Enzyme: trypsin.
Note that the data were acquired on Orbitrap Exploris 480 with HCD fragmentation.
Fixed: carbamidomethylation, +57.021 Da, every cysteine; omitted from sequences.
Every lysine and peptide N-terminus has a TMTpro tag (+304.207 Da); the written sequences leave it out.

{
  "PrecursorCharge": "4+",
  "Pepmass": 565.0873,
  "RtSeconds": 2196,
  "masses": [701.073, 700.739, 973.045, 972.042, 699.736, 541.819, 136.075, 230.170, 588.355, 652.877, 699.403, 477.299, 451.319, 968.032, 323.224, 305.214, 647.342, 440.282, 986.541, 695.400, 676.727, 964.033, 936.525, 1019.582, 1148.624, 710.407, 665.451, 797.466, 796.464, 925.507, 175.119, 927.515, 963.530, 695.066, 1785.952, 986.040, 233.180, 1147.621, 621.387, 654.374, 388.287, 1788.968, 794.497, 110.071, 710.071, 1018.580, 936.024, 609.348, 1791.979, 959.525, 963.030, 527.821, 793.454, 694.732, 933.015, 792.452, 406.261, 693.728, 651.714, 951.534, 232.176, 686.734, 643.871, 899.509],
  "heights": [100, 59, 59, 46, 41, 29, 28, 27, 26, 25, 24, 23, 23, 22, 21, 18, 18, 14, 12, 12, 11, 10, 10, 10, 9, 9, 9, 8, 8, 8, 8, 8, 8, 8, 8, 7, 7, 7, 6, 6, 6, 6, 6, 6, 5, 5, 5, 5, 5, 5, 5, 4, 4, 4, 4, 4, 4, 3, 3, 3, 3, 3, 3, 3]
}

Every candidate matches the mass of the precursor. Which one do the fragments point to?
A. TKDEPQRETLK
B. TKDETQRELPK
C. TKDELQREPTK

The peptide is TKDEPQRETLK (A). b and y ions with a match: 9 for A, 6 for B and 6 for C.

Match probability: 0.99
Fragment annotation: b4^2 = 541.819, y7^2 = 588.355, y8^2 = 652.877, b3^2 = 477.299, y1 = 451.319, tag ion = 305.214, y3 = 665.451, b6^2 = 654.374, y4 = 794.497, b1 = 406.261, y8-H2O^2 = 643.871